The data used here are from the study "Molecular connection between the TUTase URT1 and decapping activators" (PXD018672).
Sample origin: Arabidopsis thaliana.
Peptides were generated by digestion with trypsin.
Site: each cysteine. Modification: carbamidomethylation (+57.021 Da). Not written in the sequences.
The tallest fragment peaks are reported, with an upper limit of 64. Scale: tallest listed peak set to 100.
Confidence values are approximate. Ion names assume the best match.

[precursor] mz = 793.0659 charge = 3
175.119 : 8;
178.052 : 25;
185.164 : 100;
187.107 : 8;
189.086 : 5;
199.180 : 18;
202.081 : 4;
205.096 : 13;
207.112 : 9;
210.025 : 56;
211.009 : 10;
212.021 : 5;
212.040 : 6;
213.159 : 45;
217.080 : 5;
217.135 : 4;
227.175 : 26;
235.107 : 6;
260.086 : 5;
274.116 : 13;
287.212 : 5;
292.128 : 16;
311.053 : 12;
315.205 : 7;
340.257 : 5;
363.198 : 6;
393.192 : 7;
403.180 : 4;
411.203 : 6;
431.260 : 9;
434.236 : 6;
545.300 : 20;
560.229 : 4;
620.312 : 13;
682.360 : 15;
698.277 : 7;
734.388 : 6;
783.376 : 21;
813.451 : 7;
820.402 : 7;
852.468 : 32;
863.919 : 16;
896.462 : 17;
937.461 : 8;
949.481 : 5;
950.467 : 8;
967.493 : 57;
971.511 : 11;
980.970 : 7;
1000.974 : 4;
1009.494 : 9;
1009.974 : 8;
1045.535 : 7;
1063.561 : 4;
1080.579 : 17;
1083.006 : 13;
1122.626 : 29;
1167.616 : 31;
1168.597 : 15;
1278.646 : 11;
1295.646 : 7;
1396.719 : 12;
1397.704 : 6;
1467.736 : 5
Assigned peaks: [(431.260, "y4"), (545.300, "y5 +N"), (682.360, "y6 +H"), (852.468, "y8 +GL"), (967.493, "y9 +N(deam)"), (1080.579, "y10 +L"), (1167.616, "y11 +S"), (1295.646, "y12 +Q"), (1396.719, "y13 +T"), (1467.736, "y14 +A"), (734.388, "y14^2+"), (820.402, "y16^2+ +GD"), (863.919, "y17^2+ +S"), (937.461, "y18^2+ +F"), (980.970, "y19^2+ +S"), (1009.494, "y20^2+ +G"), (1083.006, "y21^2+ +F"), (213.159, "b2 +LV"), (950.467, "y9-NH3"), (1063.561, "y10-NH3"), (1278.646, "y12-NH3"), (783.376, "y15-NH3^2+"), (1000.974, "y20-NH3^2+"), (185.164, "a2"), (205.096, "int(FG)"), (207.112, "int(SF-CO)"), (235.107, "int(SF)"), (260.086, "int(SGD)"), (274.116, "int(FGS-H2O)"), (292.128, "int(FGS)")]
Peptide: LVFGSFSGDATQSLN(deam)GLHNGNLK
Match confidence: 0.99
Modifications: deamidation on N15
Elemental formula: C104H161N29O35
Error: +2.1 ppm
Share of listed intensity explained: 59%
Backbone bonds with an ion: 16 of 22
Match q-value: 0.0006
Measured neutral mass: 2376.176 Da
Residues whose order the peaks leave open: L1-V2, G8-D9, G16-L17, G20-K23